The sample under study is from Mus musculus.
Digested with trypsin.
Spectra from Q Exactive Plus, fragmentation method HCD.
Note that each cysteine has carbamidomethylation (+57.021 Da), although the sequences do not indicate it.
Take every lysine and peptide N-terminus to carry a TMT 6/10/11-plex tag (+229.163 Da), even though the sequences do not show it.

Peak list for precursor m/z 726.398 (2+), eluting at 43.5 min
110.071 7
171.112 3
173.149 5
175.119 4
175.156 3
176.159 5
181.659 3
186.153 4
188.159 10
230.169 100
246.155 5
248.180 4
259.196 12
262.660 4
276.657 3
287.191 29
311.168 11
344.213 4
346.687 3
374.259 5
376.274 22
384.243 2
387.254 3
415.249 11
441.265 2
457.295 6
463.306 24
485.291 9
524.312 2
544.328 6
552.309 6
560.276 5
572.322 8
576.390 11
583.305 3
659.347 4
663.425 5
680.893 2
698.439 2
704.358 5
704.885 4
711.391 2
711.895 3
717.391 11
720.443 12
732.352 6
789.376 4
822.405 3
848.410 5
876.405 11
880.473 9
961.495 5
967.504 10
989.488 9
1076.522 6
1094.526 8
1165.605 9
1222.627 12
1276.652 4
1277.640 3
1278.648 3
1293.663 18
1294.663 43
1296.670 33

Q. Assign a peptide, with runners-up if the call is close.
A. GPTSCGSLSK, 0.99

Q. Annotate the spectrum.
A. 230.169 = intact tag; 259.196 = a1+; 287.191 = b1+; 376.274 = y1+; 384.243 = b2+; 457.295 = a3+; 463.306 = y2+; 485.291 = b3+; 544.328 = a4+; 572.322 = b4+; 576.390 = y3+; 583.305 = y9++; 663.425 = y4+; 704.358 = a5+; 717.391 = prec-H2O++; 720.443 = y5+; 732.352 = b5+; 789.376 = b6+; 848.410 = a7+; 876.405 = b7+; 880.473 = y6+; 961.495 = a8+; 967.504 = y7+; 989.488 = b8+; 1076.522 = b9+; 1165.605 = y9+

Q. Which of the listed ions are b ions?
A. b1, b2, b3, b4, b5, b6, b7, b8 and b9.